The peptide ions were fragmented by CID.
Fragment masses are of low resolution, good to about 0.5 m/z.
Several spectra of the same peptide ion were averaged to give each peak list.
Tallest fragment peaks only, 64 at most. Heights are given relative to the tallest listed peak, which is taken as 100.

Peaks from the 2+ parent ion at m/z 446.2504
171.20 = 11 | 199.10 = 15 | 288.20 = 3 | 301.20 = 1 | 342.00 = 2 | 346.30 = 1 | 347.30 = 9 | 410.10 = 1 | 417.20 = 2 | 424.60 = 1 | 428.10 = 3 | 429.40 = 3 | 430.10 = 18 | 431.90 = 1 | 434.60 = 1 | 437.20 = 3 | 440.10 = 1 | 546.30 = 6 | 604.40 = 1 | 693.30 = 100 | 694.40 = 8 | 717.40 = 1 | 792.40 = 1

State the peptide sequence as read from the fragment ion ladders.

The precursor ion at m/z 446.2504 carries charge 2+, so its neutral mass is 890.486 Da.

For the y series, read from the C-terminus and start from water plus a proton (19.018):
y2 288.20: +269.18 = tentatively L/I + R, order unknown
y3 417.20: +129.00 = E
y4 546.30: +129.10 = E
y5 693.30: +147.00 = F
What is left from the last y ion to MH+: 198.19 = tentatively P + T, or V + V, order unknown

Reading the b ions from the N-terminus, with a proton (1.007) as the start:
b2 199.10: +198.09 = tentatively P + T, or V + V, order unknown
b 717.40: +518.30 = residues left unassigned
(MH+ - H2O) less the final b ion: 156.08 = R

From b 717.40, y 288.20 and the neutral mass: 113.10 = L/I

What the steps support is {198.09}FEELR; they leave the rest open. L stands for leucine or isoleucine, which have the same mass.

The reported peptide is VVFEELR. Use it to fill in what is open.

The gap of 198.09 is VV, calculated 198.137.
Total: 890.486 Da calculated, 890.486 Da from the precursor.

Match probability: 0.99
What each peak is: 171.20 (a2), 199.10 (b2), 288.20 (y2), 347.30 (y5^2+), 417.20 (y3), 437.20 (precursor-H2O^2+), 546.30 (y4), 693.30 (y5), 694.40 (y5 13C), 717.40 (b6)